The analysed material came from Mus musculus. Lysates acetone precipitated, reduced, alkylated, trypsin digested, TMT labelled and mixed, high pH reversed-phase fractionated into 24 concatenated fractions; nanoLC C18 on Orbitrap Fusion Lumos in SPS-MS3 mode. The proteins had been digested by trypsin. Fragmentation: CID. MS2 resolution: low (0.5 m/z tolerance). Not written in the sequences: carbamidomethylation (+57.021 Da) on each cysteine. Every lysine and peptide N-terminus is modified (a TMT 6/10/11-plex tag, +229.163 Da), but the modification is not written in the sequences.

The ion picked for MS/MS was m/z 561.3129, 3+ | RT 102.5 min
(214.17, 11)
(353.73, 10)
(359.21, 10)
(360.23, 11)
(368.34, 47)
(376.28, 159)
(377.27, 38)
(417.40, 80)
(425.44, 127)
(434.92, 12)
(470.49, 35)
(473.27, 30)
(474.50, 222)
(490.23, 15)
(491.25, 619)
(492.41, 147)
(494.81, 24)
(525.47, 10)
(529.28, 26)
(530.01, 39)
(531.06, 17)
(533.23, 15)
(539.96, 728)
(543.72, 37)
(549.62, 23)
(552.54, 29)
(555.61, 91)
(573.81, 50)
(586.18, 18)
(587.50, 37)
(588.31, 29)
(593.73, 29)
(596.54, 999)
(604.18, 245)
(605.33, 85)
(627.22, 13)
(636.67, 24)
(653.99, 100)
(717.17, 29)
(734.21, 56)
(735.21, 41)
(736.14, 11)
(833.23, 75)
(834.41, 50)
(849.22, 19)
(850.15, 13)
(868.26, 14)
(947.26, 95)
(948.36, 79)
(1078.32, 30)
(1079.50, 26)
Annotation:
mz,ion
376.28,y1
491.25,y2
604.18,y3
368.34,y4++
425.44,y5++
734.21,b4
833.23,b5
417.40,b5++
947.26,b6
1078.32,b7
539.96,b7++
596.54,b8++
653.99,b9++
473.27,y2-H2O
474.50,y6++ or b6++
492.41,y2 isotope
605.33,y3 isotope
834.41,b5 isotope
1079.50,b7 isotope
Top hit: FDEIVNMLDK (prob. 99%)
Molecular formula: C70[13C]8H126N14[15N]2O22S
Bonds covered: 6 of 9
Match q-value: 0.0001
Source protein: Ephrin type-A receptor 5 (Epha5, Q60629)
Position in protein: 764-773
Stretches of unproven order: F1-I4